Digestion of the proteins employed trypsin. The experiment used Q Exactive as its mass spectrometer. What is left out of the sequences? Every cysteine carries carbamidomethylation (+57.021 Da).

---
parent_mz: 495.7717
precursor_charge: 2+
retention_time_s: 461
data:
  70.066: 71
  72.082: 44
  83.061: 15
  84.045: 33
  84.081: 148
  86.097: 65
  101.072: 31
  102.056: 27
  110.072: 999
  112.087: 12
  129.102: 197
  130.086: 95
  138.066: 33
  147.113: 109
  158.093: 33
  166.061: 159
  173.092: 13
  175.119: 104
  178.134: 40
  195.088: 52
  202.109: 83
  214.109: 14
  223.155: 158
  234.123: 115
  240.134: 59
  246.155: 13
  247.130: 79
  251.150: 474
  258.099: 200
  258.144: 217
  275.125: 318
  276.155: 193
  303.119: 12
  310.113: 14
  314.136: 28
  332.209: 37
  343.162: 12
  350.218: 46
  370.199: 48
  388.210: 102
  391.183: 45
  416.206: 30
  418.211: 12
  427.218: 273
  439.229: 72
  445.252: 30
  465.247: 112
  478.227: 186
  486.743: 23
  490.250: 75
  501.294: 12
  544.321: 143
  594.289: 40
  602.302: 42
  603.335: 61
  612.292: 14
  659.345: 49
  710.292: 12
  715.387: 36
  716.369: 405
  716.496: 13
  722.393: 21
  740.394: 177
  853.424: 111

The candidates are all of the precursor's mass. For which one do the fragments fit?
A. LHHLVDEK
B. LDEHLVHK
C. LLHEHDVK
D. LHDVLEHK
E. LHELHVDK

Option A, LHHLVDEK.

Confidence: 0.99
Peaks accounted for:
147.113	y(1)+ +K
276.155	y(2)+ +E
391.183	y(3)+ +D
490.250	y(4)+ +V
603.335	y(5)+ +L
740.394	y(6)+ +H
439.229	y(7)++ +H
251.150	b(2)+ +LH
388.210	b(3)+ +H
501.294	b(4)+ +L
715.387	b(6)+ +VD
129.102	y(1)-H2O+
130.086	y(1)-NH3+
258.144	y(2)-H2O+
370.199	b(3)-H2O+
223.155	a(2)+
247.130	int(HH-CO)
275.125	int(HH)
350.218	int(HLV)
465.247	int(HLVD)
72.082	Imm-V
84.045	Imm-E-H2O
84.081	Imm-K-NH3
86.097	Imm-L/I
102.056	Imm-E
110.072	Imm-H